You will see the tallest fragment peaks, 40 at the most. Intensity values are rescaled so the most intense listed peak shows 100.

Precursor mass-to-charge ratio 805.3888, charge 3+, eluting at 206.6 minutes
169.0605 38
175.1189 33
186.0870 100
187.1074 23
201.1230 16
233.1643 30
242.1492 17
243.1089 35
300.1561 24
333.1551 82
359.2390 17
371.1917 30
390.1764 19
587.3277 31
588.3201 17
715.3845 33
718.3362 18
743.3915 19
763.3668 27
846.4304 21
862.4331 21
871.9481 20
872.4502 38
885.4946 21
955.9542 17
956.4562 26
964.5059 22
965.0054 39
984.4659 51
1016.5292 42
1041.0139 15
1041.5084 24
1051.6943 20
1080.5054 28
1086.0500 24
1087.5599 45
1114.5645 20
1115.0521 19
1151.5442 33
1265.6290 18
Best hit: GQFISTSEIDALAAM[+15.9949]VSDSNK[+58.0055]R (confidence 0.30)
Observed mass: 2413.145 Da
Ion assignments: 186.0870 b2; 333.1551 b3; 169.0605 b2-NH3; 175.1189 y1; 371.1917 int. DALA; 300.1561 int. IDA; 1041.5084 y19^2+; 1115.0521 y20^2+; 1265.6290 y11

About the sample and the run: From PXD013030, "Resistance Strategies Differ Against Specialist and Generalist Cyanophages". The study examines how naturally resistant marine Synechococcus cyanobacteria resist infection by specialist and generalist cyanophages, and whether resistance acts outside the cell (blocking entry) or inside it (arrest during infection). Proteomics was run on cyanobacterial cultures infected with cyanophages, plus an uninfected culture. Sample conditions: organism: Synechococcus; treatment: cyanophage infection. Proteins were proteolysed with trypsin. Precursors were fragmented using HCD; instrument: Q Exactive.